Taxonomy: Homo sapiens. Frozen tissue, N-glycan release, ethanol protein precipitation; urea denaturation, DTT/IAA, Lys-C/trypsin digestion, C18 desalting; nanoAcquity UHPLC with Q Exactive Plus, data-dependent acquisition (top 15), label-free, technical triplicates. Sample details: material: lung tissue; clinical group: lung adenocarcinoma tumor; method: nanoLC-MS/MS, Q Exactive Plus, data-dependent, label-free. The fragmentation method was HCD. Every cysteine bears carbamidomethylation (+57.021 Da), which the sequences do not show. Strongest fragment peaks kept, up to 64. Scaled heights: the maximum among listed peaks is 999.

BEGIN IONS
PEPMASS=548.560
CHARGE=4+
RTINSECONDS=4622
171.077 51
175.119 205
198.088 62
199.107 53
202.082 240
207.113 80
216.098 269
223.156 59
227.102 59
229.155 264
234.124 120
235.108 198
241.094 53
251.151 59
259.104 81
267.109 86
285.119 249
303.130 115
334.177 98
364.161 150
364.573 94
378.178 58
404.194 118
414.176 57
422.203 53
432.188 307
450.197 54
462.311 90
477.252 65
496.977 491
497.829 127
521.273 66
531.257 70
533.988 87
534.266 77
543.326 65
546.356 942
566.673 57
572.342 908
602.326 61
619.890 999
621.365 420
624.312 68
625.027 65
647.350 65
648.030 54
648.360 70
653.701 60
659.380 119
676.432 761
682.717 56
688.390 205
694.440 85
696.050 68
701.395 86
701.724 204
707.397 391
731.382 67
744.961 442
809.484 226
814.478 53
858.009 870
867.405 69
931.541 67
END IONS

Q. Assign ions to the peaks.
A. 175.119 y1, 462.311 y8++, 497.829 y9++, 546.356 y10++, 364.573 y10+++, 619.890 y11++, 676.432 y12++, 744.961 y13++, 496.977 y13+++, 809.484 y14++, 858.009 y15++, 572.342 y15+++, 931.541 y16++, 621.365 y16+++, 659.380 y17+++, 688.390 y18+++, 707.397 y19+++, 216.098 b3, 694.440 y6-NH3, 198.088 b3-H2O, 199.107 int. PE-CO, 202.082 int. SN, 223.156 int. HI-CO, 227.102 int. PE, 241.094 int. GSN-H2O, 251.151 int. HI, 259.104 int. GSN, 267.109 int. EH, 364.161 int. PEH, 624.312 int. PEHIF

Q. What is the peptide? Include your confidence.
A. AGSNFPEHIFPALVGRPIIR, 99%

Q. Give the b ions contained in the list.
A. b3.